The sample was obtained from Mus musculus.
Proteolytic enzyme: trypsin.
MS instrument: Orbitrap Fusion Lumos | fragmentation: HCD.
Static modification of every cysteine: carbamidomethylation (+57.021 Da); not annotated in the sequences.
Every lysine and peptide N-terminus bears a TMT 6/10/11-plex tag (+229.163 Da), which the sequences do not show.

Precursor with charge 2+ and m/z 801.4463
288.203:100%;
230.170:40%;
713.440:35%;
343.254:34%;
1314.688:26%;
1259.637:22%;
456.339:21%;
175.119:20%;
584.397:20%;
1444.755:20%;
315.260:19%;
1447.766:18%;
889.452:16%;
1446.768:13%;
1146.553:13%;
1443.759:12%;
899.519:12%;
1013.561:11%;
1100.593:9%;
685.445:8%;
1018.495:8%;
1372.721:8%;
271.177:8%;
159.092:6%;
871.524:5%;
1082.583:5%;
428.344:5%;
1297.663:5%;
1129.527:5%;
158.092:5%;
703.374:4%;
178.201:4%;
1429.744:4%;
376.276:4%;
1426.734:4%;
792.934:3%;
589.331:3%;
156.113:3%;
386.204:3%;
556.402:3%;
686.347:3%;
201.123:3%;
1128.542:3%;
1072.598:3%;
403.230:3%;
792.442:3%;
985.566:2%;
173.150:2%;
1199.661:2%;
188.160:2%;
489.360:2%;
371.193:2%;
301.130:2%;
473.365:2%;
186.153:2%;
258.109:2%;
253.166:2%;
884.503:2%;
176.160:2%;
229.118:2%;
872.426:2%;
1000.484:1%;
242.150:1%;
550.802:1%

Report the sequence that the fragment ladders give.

The precursor m/z of 801.4463 at charge 2+ translates to a neutral mass of 1600.878 Da.

From the C-terminus, the y series, with water plus one proton (19.018) as its origin:
y1 175.119: +156.101 = R
y2 288.203: +113.084 = L/I
y3 403.230: +115.027 = D
y5 589.331: +186.101 = a gap that may be S + V (this step gives no order)
y6 703.374: +114.043 = N
y7 889.452: +186.078 = W
y8 1018.495: +129.043 = E
y9 1146.553: +128.058 = Q
y10 1259.637: +113.084 = L/I
Gap between the last y ion and the whole peptide (MH+): 342.25 = L/I with the terminal +229.16

Series: b; read from: N-terminus; start: a proton (1.007):
b1 343.254: +342.247 = L/I with the terminal +229.16
b2 456.339: +113.085 = L/I
b3 584.397: +128.058 = Q
b4 713.440: +129.043 = E
b5 899.519: +186.079 = W
b6 1013.561: +114.042 = N
b7 1100.593: +87.032 = S
b8 1199.661: +99.068 = V
b9 1314.688: +115.027 = D
Step from the last b ion to MH+ less water: 269.19 = a gap that may be L/I + R (this step gives no order)

LIQEWNSVDLR, calculated mass 1600.878 Da, is the peptide that was matched. Caveat: nothing in these steps tells L from I.

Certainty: almost certain
Peak assignments: y2 288.20, tag ion 230.17, b4 713.44, b1 343.25, b9 1314.69, y10 1259.64, b2 456.34, y1 175.12, b3 584.40, a1 315.26, y7 889.45, y9 1146.55, b5 899.52, b6 1013.56, b7 1100.59, a4 685.45, y8 1018.50, y2-NH3 271.18, immonium W 159.09, a5 871.52, b7-H2O 1082.58, a2 428.34, b9-NH3 1297.66, y9-NH3 1129.53, y1-NH3 158.09, y6 703.37, p-NH3^2+ 792.93, y5 589.33, y3-NH3 386.20, a3 556.40, y6-NH3 686.35, int. DL-CO 201.12, y9-H2O 1128.54, a7 1072.60, y3 403.23, p-H2O^2+ 792.44, a6 985.57, b8 1199.66, int. IQE 371.19, int. WN 301.13, int. QE 258.11, int. DL 229.12, y7-NH3 872.43, y8-H2O 1000.48, int. IQ 242.15